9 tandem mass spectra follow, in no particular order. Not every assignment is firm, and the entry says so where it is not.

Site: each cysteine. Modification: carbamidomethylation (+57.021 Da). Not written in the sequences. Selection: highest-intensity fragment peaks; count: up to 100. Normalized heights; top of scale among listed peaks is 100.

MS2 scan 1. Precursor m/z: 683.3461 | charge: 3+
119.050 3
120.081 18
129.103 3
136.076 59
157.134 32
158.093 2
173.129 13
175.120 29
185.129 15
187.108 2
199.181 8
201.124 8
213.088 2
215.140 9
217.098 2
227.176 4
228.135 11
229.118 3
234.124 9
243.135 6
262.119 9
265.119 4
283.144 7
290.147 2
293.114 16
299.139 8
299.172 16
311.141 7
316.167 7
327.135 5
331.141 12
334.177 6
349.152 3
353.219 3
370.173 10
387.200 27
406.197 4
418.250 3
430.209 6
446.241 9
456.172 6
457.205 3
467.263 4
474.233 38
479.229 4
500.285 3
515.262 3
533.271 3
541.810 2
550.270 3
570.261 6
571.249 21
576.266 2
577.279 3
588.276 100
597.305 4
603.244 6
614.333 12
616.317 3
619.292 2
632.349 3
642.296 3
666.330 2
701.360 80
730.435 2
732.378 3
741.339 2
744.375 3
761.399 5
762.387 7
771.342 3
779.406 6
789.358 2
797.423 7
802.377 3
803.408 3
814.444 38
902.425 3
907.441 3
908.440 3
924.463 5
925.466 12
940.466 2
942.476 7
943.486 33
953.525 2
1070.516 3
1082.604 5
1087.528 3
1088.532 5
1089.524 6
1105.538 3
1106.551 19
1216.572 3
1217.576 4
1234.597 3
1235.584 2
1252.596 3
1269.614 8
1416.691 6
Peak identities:
175.12 y1
290.15 y2
387.20 y3
474.23 y4
588.28 y5
701.36 y6
814.44 y7
943.49 y8
1106.55 y9
1269.61 y10
1416.69 y11
185.13 b2
299.17 b3
446.24 b4
533.27 b5
632.35 b6
779.41 b7
942.48 b8
1105.54 b9
158.09 y1-NH3
370.17 y3-NH3
457.21 y4-NH3
570.26 y5-H2O
571.25 y5-NH3
797.42 y7-NH3
1088.53 y9-H2O
1089.52 y9-NH3
1252.60 y10-NH3
515.26 b5-H2O
614.33 b6-H2O
761.40 b7-H2O
762.39 b7-NH3
924.46 b8-H2O
1087.53 b9-H2O
1216.57 b10-H2O
157.13 a2
418.25 a4
187.11 internal-SV
199.18 internal-IL-CO
213.09 internal-PD
215.14 internal-EI-CO
227.18 internal-IL
228.14 internal-LN
234.12 internal-NF-CO
243.14 internal-EI
262.12 internal-NF
265.12 internal-YE-CO
283.14 internal-FY-CO
293.11 internal-YE
299.14 internal-YY-CO
311.14 internal-FY
316.17 internal-FSV-H2O
327.14 internal-YY
331.14 internal-NFS-H2O
334.18 internal-FSV
349.15 internal-NFS
406.20 internal-YEI
603.24 internal-FYYE
120.08 F immonium
136.08 Y immonium
1217.58 b10-H2O+i
Candidate peptides:
1. ALNFSVFYYEILNSPDR, 99%
Elemental formula: C96H138N22O28

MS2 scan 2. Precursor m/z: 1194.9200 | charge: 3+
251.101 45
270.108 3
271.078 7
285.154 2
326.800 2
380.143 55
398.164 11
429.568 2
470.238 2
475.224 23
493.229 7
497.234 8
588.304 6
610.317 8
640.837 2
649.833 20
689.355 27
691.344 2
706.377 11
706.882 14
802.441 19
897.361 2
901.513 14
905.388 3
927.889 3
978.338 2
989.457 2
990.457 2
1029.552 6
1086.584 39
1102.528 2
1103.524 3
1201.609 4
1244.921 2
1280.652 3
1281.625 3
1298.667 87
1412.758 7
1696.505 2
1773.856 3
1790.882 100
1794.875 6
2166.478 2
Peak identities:
475.22 y4
588.30 y5
689.36 y6
802.44 y7
901.51 y8
1029.55 y9
1086.58 y10
1201.61 y11
1298.67 y12
649.83 y12^2
706.38 y13^2
1790.88 y16
1280.65 y12-H2O
1281.63 y12-NH3
640.84 y12-H2O^2
1773.86 y16-NH3
989.46 b8-H2O
251.10 internal-SY
270.11 internal-PDG
285.15 internal-GQV
380.14 internal-SYE
398.16 internal-PDGQ
493.23 internal-SYEL
497.23 internal-PDGQV
610.32 internal-PDGQVI
706.88 y13^2+i
990.46 b8-H2O+i
Candidate peptides:
1. FEQEM[+15.9949]VRAAASSSPERSYELPDGQVITIGNER, 90%
Elemental formula: C151H240N44O55S

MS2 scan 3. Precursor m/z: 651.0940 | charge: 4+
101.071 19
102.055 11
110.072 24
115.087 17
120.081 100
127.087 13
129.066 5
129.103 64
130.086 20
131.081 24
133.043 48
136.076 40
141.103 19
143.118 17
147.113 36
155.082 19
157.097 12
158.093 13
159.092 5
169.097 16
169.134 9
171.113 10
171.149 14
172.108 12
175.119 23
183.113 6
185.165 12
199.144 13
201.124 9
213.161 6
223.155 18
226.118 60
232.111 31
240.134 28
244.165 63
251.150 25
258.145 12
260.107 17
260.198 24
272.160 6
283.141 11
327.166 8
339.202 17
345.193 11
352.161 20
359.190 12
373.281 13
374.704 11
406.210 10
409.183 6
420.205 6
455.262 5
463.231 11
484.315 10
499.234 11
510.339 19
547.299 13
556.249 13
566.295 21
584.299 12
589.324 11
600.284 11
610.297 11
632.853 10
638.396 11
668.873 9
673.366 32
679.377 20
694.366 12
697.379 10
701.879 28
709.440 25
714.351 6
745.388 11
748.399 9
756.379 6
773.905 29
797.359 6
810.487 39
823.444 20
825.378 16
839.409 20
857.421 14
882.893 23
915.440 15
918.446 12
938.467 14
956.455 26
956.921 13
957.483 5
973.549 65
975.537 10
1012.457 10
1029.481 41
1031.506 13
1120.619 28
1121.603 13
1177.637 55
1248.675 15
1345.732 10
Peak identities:
147.11 y1
260.20 y2
373.28 y3
510.34 y4
638.40 y5
709.44 y6
810.49 y7
973.55 y8
1120.62 y9
1177.64 y10
589.32 y10^2
1248.68 y11
1345.73 y12
673.37 y12^2
701.88 y13^2
745.39 y14^2
773.91 y15^2
823.44 y16^2
748.40 y21^3
258.15 b2
359.19 b3
584.30 b5
697.38 b6
857.42 b7
129.10 y1-H2O
130.09 y1-NH3
240.13 b2-H2O
566.30 b5-H2O
679.38 b6-H2O
839.41 b7-H2O
420.21 b7-H2O^2
938.47 b8-H2O
102.06 a1
127.09 internal-GP-CO
129.07 internal-AG
141.10 internal-PA-CO
155.08 internal-GP
157.10 internal-VG
169.10 internal-PA
171.15 internal-VV-CO
199.14 internal-VV
223.16 internal-HL-CO
226.12 internal-PQ
232.11 internal-CV-CO
251.15 internal-HL
260.11 internal-CV
283.14 internal-GPAG
327.17 internal-TPQ
339.20 internal-PQI
455.26 internal-KTPQ
499.23 internal-PQIC
101.07 Q immonium
110.07 H immonium
120.08 F immonium
133.04 C(cam) immonium
136.08 Y immonium
Candidate peptides:
1. EKTPQICVVGSGPAGFYTAQHLLK, 99%
Elemental formula: C117H185N31O34S

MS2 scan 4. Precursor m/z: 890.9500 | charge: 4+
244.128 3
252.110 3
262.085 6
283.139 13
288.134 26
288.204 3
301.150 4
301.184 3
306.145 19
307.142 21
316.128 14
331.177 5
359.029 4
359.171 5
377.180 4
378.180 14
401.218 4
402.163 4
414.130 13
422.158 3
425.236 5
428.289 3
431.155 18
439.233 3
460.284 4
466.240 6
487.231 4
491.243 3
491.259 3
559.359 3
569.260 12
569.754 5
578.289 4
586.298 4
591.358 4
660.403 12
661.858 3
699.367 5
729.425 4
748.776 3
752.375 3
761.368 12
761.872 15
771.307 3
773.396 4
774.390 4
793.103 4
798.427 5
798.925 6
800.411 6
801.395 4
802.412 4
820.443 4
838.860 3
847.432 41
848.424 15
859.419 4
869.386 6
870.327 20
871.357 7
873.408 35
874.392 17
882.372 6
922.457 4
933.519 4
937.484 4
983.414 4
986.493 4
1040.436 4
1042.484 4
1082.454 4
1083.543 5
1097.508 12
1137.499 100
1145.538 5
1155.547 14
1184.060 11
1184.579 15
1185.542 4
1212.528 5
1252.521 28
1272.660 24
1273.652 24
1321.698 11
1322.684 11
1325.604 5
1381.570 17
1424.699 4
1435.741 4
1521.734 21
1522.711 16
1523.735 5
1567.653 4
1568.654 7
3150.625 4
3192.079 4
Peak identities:
307.14 y2
378.18 y3
491.26 y4
699.37 y6
800.41 y7
937.48 y8
1097.51 y9
1212.53 y10
1325.60 y11
1424.70 y12
1521.73 y13
761.37 y13^2
1184.06 y22^2
873.41 y24^3
986.49 y27^3
306.15 b3
377.18 b4
752.38 y13-H2O^2
288.13 b3-H2O
359.17 b4-H2O
487.23 b5-H2O
586.30 b6-H2O
283.14 internal-TAQ-H2O
301.15 internal-TAQ
761.87 y13^2+i
Candidate peptides:
1. GFTAQVIILNHPGQ[+0.9840]ISAGYAPVLDCHTAHIACK, 85%
2. GFTAQVIILN[+0.9840]HPGQISAGYAPVLDCHTAHIACK, 15%
Elemental formula: C158H246N44O46S2

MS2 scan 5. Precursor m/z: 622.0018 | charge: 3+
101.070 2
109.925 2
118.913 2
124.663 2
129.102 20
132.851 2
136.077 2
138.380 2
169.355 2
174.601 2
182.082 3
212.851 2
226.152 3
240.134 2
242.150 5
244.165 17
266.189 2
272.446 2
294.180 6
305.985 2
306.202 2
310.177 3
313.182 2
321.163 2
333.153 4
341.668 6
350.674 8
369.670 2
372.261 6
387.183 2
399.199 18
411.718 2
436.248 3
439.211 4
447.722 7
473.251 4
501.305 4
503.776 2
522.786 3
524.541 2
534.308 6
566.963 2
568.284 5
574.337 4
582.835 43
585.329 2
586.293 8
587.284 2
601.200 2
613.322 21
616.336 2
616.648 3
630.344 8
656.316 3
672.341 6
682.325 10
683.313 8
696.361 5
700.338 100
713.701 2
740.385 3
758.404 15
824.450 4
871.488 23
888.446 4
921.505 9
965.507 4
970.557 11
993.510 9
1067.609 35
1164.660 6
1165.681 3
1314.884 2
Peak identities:
244.17 y2
372.26 y3
501.31 y4
630.34 y5
758.40 y6
871.49 y7
436.25 y7^2
970.56 y8
1067.61 y9
534.31 y9^2
1164.66 y10
582.84 y10^2
586.29 b5
700.34 b6
350.67 b6^2
399.20 b7^2
447.72 b8^2
993.51 b9
129.10 y1-H2O
242.15 y4-H2O^2
613.32 y5-NH3
568.28 b5-H2O
682.33 b6-H2O
683.31 b6-NH3
341.67 b6-H2O^2
439.21 b8-NH3^2
101.07 a1
672.34 a6
294.18 internal-PPV
696.36 internal-PVIQEE
Candidate peptides:
1. QREATNPPVIQEEKPK, 99%
Elemental formula: C80H134N24O27

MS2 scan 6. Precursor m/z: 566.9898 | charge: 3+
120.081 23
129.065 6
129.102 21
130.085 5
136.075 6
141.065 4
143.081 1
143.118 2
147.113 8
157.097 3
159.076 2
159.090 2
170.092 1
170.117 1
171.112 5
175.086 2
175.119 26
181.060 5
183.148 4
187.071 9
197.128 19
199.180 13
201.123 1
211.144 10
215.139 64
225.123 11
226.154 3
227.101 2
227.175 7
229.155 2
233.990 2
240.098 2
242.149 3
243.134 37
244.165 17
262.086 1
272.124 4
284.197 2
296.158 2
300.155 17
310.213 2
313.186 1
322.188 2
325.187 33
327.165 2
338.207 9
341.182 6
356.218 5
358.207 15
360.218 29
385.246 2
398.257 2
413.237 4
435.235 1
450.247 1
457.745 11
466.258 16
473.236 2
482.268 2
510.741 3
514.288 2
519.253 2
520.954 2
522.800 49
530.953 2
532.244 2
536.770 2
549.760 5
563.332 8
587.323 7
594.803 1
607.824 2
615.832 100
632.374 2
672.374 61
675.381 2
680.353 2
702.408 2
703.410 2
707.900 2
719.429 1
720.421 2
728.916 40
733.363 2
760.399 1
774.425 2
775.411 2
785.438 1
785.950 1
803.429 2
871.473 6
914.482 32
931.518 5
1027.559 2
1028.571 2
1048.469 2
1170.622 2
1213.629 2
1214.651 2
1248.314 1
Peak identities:
175.12 y1
322.19 y2
450.25 y3
563.33 y4
719.43 y5
360.22 y5^2
931.52 y7
466.26 y7^2
522.80 y8^2
587.32 y9^2
615.83 y10^2
672.37 y11^2
728.92 y12^2
243.13 b2
356.22 b3
702.41 y5-NH3
914.48 y7-NH3
457.75 y7-NH3^2
1027.56 y8-NH3
514.29 y8-NH3^2
1213.63 y10-NH3
225.12 b2-H2O
338.21 b3-H2O
215.14 a2
143.12 internal-LG-CO
159.08 internal-GE-CO
171.11 internal-LG
183.15 internal-IP-CO
187.07 internal-GE
199.18 internal-LL-CO
211.14 internal-IP
227.18 internal-LL
242.15 internal-LQ
284.20 internal-LLG
300.16 internal-LGE
413.24 internal-LLGE
120.08 F immonium
1028.57 y8-NH3+i
Candidate peptides:
1. ELLLGEIPDRLQFR, 99%
Elemental formula: C77H127N21O22

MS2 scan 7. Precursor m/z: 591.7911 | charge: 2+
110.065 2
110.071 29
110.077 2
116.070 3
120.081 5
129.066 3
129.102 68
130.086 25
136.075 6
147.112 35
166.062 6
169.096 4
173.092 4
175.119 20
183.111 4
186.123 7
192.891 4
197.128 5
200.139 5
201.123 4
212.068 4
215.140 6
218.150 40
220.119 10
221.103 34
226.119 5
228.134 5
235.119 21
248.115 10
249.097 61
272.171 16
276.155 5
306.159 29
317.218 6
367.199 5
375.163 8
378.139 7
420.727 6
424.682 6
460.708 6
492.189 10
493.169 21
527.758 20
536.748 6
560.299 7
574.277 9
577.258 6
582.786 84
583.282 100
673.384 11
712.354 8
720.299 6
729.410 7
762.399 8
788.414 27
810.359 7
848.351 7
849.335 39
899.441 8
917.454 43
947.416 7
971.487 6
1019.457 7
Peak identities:
147.11 y1
218.15 y2
317.22 y3
560.30 y5
673.38 y6
788.41 y7
917.45 y8
527.76 y9^2
129.10 y1-H2O
130.09 y1-NH3
200.14 y2-H2O
201.12 y2-NH3
899.44 y8-H2O
248.12 b2-H2O
249.10 b2-NH3
378.14 b3-NH3
492.19 b4-H2O
493.17 b4-NH3
720.30 b6-NH3
848.35 b7-H2O
849.34 b7-NH3
424.68 b7-H2O^2
947.42 b8-H2O
1019.46 b9-NH3
582.79 precursor-H2O^2
583.28 precursor-NH3^2
228.13 internal-LN
110.07 H immonium
Candidate peptides:
1. QHEDLNEVAK, 99%
Elemental formula: C49H79N15O19

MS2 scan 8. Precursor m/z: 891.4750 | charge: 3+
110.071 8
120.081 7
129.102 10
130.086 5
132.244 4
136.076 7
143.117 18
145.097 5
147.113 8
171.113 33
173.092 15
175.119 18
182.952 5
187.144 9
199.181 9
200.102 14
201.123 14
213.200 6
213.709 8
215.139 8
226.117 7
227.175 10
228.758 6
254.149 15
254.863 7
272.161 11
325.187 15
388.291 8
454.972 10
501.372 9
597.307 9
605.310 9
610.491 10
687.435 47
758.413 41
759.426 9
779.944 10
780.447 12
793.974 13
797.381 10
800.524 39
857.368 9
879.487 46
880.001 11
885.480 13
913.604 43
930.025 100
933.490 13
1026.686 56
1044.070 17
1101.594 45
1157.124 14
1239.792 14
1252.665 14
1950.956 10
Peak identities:
879.49 y17^2
930.03 y18^2
1044.07 y20^2
1101.59 y21^2
171.11 b2
272.16 b3
254.15 b3-H2O
325.19 b4-H2O
797.38 b8-NH3
143.12 a2
885.48 precursor-H2O^3
Candidate peptides:
1. VATAQDDITGDGTTSNVLIIGELLKQ, 60%

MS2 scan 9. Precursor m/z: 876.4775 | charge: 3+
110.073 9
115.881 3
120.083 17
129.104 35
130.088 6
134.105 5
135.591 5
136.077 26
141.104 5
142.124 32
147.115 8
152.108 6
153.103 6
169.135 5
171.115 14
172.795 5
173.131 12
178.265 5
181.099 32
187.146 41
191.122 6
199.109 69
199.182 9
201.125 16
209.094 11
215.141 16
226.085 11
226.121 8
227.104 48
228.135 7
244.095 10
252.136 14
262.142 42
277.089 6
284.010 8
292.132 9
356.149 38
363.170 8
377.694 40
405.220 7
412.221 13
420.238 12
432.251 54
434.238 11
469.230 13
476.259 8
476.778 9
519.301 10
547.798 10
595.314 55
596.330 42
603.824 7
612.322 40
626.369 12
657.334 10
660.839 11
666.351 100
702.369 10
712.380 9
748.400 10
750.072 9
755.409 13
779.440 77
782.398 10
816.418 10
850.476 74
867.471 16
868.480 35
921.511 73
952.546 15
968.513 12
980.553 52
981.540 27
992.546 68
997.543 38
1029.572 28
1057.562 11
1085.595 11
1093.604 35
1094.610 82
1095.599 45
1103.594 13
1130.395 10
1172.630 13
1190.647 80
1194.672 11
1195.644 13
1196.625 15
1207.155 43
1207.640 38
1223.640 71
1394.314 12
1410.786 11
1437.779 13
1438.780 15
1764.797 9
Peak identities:
147.12 y1
262.14 y2
432.25 y4
595.31 y5
666.35 y6
779.44 y7
850.48 y8
921.51 y9
992.55 y10
1093.60 y11
1190.65 y12
981.54 b19^2
129.10 y1-H2O
130.09 y1-NH3
1172.63 y12-H2O
215.14 a2
292.13 internal-AYG
412.22 internal-PTAAA
136.08 Y immonium
Candidate peptides:
1. Q[+0.9840]ISGLNVLRVINEPTAAALAYGLDK, 45%
2. QISGLN[+0.9840]VLRVINEPTAAALAYGLDK, 20%
3. QISGLNVLRVIN[+0.9840]EPTAAALAYGLDK, 15%
4. QISGLNVLRVINEPTAAALAYGLDK selected as M+1, 10%

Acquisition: The sample originates from Homo sapiens. Fragmentation technique: HCD.